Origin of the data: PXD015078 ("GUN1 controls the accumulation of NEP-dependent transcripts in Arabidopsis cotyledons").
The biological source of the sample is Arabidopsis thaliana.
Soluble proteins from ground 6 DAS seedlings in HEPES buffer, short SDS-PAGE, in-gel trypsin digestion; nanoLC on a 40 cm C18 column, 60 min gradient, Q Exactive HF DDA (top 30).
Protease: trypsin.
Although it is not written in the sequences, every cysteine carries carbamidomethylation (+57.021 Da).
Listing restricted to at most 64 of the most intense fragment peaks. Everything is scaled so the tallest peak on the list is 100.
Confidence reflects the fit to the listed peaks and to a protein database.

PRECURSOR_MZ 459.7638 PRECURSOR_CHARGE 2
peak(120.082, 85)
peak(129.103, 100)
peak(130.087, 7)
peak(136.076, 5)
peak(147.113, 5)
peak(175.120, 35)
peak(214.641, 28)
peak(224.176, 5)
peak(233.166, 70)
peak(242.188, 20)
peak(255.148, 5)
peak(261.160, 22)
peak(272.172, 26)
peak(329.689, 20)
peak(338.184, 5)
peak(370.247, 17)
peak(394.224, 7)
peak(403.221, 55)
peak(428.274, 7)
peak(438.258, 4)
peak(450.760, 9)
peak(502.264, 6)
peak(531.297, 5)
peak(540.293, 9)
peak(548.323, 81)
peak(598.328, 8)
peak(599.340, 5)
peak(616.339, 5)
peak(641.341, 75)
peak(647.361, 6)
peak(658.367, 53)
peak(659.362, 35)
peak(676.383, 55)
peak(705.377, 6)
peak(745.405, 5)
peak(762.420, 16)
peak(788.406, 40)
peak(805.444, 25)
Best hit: LFTERPR
Confidence: 99%
Not ruled out: none found
Chemical formula: C41H67N13O11 | Theoretical neutral mass: 917.5083 Da | Explained intensity: 57% | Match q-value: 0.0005 | Precursor neutral mass: 917.513 Da | Residues the ladder does not order: T3-E4
Explained peaks: imm. F (120.082) | y_1 (175.120) | a_2 (233.166) | y_2-NH3 (255.148) | b_2 (261.160) | y_2 (272.172) | y_5²⁺ (329.689) | y_6-H2O²⁺ (394.224) | y_6²⁺ (403.221) | y_3 (428.274) | parent-H2O²⁺ (450.760) | y_4-NH3 (540.293) | y_5-NH3 (641.341) | b_5 (647.361) | y_5 (658.367) | y_6-NH3 (788.406) | y_6 (805.444)